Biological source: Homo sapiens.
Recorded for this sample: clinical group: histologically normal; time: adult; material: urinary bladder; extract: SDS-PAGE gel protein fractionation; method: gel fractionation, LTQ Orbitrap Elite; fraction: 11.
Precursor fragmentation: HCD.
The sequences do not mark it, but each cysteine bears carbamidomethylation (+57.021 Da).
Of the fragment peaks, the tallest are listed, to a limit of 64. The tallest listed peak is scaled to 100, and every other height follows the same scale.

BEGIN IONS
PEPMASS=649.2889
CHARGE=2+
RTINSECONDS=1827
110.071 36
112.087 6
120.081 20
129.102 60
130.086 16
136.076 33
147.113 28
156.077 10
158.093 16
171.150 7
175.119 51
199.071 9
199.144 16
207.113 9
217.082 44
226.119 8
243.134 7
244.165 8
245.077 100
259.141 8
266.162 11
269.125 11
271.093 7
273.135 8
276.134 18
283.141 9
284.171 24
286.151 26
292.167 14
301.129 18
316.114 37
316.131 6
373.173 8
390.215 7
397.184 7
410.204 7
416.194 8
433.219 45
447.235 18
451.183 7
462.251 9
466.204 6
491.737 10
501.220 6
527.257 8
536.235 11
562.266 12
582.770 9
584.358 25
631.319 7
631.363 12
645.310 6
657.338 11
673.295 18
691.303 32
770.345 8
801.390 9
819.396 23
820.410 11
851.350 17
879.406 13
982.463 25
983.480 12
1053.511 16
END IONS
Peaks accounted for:
y1	147.113
y2	284.171
y3	447.235
y4	562.266
y5	691.303
y6	819.396
y6++	410.204
y7	982.463
y7++	491.737
y8	1053.511
y8++	527.257
b2	245.077
b3	316.114
b7	851.350
y1-H2O	129.102
y1-NH3	130.086
y2-H2O	266.162
y5-H2O	673.295
y6-H2O	801.390
y9-H2O++	582.770
a2	217.082
int(YH-CO)	273.135
int(YK)	292.167
int(YH)	301.129
int(KED)	373.173
int(YKED)	536.235
imm H	110.071
imm Y	136.076
Proposed sequence: N(+0.98)EAYKEDYHK (prob. 0.99)
Mods: deamidation on N1 | Precursor error: +0.8 ppm | Backbone bonds with an ion: 8 of 9 | From protein: Annexin A6 (ANXA6, P08133) | Protein positions: 474-483 | Neutral mass: 1296.563 Da